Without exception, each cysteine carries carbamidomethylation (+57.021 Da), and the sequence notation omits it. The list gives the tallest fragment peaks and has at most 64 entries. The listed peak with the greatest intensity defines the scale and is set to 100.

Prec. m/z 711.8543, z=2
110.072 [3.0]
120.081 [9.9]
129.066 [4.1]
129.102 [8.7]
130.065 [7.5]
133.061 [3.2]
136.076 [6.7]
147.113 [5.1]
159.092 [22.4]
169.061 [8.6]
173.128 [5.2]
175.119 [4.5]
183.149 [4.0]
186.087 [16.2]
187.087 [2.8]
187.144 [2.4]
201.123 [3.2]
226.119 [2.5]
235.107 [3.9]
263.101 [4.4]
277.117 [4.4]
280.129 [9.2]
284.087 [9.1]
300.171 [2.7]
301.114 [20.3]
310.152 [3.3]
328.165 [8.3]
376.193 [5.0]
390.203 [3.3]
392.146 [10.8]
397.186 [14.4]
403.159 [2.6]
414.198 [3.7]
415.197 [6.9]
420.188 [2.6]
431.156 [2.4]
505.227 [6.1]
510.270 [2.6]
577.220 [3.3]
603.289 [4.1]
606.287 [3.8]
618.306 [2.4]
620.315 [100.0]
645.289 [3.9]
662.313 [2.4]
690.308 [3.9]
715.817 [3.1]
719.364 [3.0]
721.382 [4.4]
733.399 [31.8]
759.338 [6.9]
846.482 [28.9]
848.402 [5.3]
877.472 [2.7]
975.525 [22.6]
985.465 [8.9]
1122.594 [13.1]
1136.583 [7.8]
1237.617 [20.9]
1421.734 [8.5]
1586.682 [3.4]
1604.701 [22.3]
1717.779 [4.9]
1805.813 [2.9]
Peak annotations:
175.119 → y1
376.193 → y4
620.315 → y6
733.399 → y7
846.482 → y8
975.525 → y9
1122.594 → y10
1237.617 → y11
186.087 → b2
301.114 → b3
577.220 → b5
690.308 → b6
603.289 → y6-NH3
169.061 → b2-NH3
284.087 → b3-NH3
431.156 → b4-NH3
662.313 → a6
235.107 → DF-CO internal
263.101 → DF internal
277.117 → FE internal
390.203 → FEL internal
392.146 → DFE internal
505.227 → DFEL internal
120.081 → immonium F
Possible peptides: {"GQDFELLPFGSGR": 0.99}
Modifications: none; Precursor mass error: +0.1 ppm; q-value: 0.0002; Measured neutral mass: 1421.694 Da

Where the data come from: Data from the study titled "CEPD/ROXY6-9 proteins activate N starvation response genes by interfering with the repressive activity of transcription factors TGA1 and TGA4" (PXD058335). The sample analysed here came from Arabidopsis thaliana. Sample conditions: strain: Col-0; material: root; treatment: biotin 150 µM, 1 h; extract: streptavidin pull-down of biotinylated proteins. Cleavage enzyme: trypsin. The experiment used Q Exactive HF as its mass spectrometer. The peak lists were processed by MaxQuant, which moves fragments of known charge to their 1+ m/z.